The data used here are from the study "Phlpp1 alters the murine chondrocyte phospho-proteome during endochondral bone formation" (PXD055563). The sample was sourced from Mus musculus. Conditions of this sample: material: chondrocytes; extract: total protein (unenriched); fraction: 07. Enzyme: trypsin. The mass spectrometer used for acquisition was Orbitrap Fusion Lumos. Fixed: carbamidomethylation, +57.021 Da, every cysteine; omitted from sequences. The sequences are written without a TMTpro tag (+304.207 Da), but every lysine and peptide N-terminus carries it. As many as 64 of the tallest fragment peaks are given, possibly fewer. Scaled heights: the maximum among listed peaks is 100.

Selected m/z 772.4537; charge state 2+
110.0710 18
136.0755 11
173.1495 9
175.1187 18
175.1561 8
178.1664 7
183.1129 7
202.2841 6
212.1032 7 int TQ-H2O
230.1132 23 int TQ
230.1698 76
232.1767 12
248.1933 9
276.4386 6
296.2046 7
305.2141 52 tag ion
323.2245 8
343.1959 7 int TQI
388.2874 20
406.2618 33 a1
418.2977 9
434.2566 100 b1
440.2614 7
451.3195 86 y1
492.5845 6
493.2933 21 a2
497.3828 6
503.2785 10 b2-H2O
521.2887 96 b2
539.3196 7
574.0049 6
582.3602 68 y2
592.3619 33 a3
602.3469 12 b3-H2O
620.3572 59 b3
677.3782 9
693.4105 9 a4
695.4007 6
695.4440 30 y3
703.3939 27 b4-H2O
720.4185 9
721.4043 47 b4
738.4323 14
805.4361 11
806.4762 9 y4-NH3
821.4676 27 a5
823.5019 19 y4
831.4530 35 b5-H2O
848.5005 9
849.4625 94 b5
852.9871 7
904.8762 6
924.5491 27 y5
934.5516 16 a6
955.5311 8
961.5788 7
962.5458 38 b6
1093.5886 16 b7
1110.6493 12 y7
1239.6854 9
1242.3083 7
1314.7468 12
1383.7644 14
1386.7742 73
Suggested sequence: ESVTQIMK
Match confidence: 99%
Elemental formula: C55[13C]14H120N12[15N]4O20S
Calculated monoisotopic mass: 1542.8937 Da
Intensity explained: 69%
Protein: Sphingosine-1-phosphate lyase 1 (Sgpl1, Q8R0X7)
Residues: 506-513